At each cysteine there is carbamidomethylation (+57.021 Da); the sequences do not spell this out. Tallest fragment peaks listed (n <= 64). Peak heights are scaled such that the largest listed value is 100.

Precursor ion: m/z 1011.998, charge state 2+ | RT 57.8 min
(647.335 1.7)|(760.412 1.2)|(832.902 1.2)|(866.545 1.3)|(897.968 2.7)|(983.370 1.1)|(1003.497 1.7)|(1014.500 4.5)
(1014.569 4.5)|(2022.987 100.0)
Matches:
#1 GGDLRNGTSSGNFLNELSGK - 60%
Fragment matches: 647.335 = y6, 760.412 = y7, 1003.497 = p-NH3 2+, 2022.987 = p

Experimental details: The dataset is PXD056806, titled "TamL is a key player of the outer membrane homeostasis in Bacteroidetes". This sample is of Flavobacterium johnsoniae origin. Sample details: medium: CYE medium. Protein digestion was performed with trypsin. Instrument of acquisition: timsTOF Pro.